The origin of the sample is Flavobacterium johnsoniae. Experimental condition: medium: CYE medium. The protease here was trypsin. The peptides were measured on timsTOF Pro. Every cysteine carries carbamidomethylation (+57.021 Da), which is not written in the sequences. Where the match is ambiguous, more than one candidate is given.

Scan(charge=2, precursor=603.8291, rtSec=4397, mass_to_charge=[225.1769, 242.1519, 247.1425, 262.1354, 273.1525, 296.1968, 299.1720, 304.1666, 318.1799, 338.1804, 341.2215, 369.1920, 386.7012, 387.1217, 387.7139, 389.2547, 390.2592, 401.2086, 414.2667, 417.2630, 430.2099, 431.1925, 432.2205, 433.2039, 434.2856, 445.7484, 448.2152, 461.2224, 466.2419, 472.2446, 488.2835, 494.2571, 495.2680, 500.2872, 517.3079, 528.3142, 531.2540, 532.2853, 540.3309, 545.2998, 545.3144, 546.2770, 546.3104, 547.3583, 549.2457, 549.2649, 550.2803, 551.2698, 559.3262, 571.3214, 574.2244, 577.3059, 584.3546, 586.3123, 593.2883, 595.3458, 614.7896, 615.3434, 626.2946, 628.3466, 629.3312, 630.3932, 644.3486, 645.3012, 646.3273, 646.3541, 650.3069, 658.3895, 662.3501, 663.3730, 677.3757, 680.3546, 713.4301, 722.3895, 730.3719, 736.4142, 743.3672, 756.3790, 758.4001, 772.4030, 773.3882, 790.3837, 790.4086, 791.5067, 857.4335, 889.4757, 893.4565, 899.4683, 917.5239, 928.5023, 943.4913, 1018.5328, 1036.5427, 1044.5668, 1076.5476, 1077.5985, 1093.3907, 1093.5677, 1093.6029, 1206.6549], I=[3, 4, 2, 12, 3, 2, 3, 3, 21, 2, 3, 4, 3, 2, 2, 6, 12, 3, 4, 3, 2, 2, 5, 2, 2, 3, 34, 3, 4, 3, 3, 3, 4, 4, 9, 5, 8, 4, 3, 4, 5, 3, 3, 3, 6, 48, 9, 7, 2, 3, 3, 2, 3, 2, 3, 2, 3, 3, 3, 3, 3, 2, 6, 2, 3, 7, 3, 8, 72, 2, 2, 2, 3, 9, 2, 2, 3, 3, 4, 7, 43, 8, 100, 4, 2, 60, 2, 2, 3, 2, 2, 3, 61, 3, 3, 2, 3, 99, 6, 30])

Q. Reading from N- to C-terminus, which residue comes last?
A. It is lysine (K).

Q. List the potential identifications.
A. IGFVQLTWDK
ID confidence: near certain, 99%

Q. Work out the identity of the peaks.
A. y2 at 262.1354 | y3 at 448.2152 | y4 at 549.2649 | y5 at 662.3501 | y6 at 790.4086 | y7 at 889.4757 | y8 at 1036.5427 | y9 at 1093.5677 | b3 at 318.1799 | b5 at 545.3144 | b6 at 658.3895 | y3-H2O at 430.2099 | y3-NH3 at 431.1925 | y4-H2O at 531.2540 | y6-H2O at 772.4030 | y6-NH3 at 773.3882 | y6-H2O++ at 386.7012 | y8-H2O at 1018.5328 | y9-NH3 at 1076.5476 | b8-NH3 at 928.5023 | a5 at 517.3079 | a6 at 630.3932 | p at 1206.6549 | int. FV at 247.1425 | int. GFV at 304.1666 | int. GFVQ at 432.2205 | int. FVQL at 488.2835

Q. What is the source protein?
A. Outer membrane receptor for ferrienterochelin and colicins (SAMN05444388_108106, A0A1M5RDD6), residues 386 to 395.

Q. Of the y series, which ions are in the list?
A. y2, y3, y4, y5, y6, y7, y8 and y9.

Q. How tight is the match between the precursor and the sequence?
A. The calculated m/z is 603.8295, so the error is -0.7 ppm.

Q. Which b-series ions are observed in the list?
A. b3, b5 and b6.